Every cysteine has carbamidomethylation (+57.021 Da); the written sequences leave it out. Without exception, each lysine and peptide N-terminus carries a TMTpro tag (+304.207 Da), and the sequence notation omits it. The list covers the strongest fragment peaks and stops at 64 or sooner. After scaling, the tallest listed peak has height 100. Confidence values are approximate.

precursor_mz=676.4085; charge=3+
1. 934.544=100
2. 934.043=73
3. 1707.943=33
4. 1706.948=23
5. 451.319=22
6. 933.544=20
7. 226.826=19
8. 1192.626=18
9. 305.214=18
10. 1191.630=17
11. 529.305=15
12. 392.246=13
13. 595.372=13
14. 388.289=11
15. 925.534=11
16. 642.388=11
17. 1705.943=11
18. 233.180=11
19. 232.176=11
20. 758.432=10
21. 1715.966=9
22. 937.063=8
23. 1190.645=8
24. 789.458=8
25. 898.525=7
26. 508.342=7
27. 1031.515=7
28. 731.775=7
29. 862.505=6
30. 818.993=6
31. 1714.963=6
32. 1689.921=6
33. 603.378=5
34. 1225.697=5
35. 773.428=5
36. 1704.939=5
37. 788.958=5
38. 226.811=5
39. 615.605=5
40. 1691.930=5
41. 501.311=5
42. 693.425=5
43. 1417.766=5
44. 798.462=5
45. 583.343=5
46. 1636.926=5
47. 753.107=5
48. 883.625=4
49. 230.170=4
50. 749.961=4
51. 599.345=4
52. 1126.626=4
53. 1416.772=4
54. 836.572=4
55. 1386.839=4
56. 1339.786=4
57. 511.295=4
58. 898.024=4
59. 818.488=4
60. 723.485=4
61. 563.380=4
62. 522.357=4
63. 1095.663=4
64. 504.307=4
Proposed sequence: SHLMEELKK
Confidence: almost certain, 99%
Mods: only the fixed ones | Formula: C72[13C]21H158N16[15N]6O24S | Calculated mass: 2026.2067 Da | Mass error: -1.5 ppm | Share of listed intensity explained: 20% | Order taken from the database: none
Interpreted peaks: 451.319 is y1, 883.625 is y2, 563.380 is y4++, 693.425 is y6++, 749.961 is y7++, 818.488 is y8++, 392.246 is b1, 529.305 is b2, 642.388 is b3, 773.428 is b4, 1031.515 is b6, 788.958 is b8++, 511.295 is b2-H2O, 501.311 is a2, 305.214 is tag ion, 789.458 is b8++ iso1, 818.993 is y8++ iso1

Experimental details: Proteins were cut into peptides with trypsin. Spectra from Orbitrap Fusion Lumos.